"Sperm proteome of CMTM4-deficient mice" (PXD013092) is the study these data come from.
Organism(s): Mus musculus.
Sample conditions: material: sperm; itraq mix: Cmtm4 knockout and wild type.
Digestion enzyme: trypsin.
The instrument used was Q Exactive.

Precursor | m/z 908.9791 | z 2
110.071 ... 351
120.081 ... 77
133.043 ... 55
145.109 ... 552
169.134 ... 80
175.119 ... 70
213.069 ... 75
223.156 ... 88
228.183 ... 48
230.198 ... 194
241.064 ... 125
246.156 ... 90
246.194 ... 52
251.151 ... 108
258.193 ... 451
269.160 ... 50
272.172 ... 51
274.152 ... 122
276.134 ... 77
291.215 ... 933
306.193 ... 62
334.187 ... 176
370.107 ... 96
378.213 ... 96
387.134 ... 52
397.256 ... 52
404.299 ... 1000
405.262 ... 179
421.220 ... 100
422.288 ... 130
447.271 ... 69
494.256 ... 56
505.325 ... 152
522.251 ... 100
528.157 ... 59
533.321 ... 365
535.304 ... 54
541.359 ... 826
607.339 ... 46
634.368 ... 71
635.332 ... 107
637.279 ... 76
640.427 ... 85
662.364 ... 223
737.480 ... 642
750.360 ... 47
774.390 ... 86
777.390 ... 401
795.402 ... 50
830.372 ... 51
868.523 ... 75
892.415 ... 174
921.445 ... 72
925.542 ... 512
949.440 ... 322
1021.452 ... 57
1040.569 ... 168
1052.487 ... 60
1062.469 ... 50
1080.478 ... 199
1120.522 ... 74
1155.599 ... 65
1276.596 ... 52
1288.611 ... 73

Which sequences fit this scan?
[iTRAQ4plex]-LFQEDN[Deamidated]GMPVHLK[iTRAQ4plex]
ID confidence: confident

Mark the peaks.
291.215 → y1
404.299 → y2
541.359 → y3
640.427 → y4
737.480 → y5
868.523 → y6
925.542 → y7
1040.569 → y8
1155.599 → y9
258.193 → b1
405.262 → b2
533.321 → b3
662.364 → b4
777.390 → b5
892.415 → b6
949.440 → b7
1080.478 → b8
1276.596 → b10
1062.469 → b8-H2O
230.198 → a1
505.325 → a3
634.368 → a4
921.445 → a7
1052.487 → a8
223.156 → internal-HL-CO
251.151 → internal-HL
276.134 → internal-FQ
334.187 → internal-PVH
447.271 → internal-PVHL
110.071 → immonium H
120.081 → immonium F
145.109 → whole tag

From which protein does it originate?
Cytochrome c oxidase subunit 7A2, mitochondrial (Cox7a2, P48771), residues 34 to 46.

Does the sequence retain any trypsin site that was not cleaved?
Zero missed sites.